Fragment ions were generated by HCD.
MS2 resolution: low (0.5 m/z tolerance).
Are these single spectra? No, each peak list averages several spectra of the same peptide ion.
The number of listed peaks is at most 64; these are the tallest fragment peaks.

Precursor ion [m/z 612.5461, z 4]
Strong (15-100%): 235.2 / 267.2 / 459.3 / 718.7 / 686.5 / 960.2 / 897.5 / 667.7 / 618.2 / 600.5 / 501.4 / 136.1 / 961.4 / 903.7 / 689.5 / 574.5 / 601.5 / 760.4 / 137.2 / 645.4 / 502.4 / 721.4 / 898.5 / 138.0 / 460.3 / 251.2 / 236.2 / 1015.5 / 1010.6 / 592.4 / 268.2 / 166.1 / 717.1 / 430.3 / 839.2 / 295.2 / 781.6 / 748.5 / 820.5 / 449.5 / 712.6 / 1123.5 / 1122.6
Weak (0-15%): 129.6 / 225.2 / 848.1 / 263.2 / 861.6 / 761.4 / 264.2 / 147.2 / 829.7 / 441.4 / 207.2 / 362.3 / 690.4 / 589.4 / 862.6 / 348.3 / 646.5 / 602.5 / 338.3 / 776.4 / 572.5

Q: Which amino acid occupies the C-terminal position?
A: Lysine (K)

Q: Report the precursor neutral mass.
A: Multiplying (m/z − 1.00728) by 4 gives a neutral mass of 2446.155 Da.

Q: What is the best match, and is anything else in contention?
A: FFPHLEDEVVSHLHDGEPGGTK
Probability: 99%

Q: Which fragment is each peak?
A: 147.2 = y(1), 267.2 = a(2), 295.2 = b(2), 362.3 = y(4), 441.4 = y(5)-18, 449.5 = y(9)(2+), 459.3 = y(5), 460.3 = y(5)+i, 574.5 = y(11)(2+), 618.2 = y(12)(2+), 645.4 = y(7), 646.5 = y(7)+i, 667.7 = y(13)(2+), 686.5 = y(19)(3+), 717.1 = y(14)(2+), 718.7 = y(20)(3+), 760.4 = y(8), 761.4 = y(8)+i, 781.6 = y(15)(2+), 839.2 = y(16)(2+), 897.5 = y(9), 898.5 = y(9)+i, 903.7 = y(17)(2+), 960.2 = y(18)(2+), 1010.6 = y(10), 1015.5 = b(8)

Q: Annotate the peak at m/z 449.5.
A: Identity of m/z 449.5: y(9)(2+) - the last 9 residues (HDGEPGGTK), charge 2+.

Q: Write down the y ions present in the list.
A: y1, y4, y5, y7, y8, y9, y10, y11, y12, y13, y14, y15, y16, y17, y18, y19 and y20.

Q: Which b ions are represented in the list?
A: b2 and b8.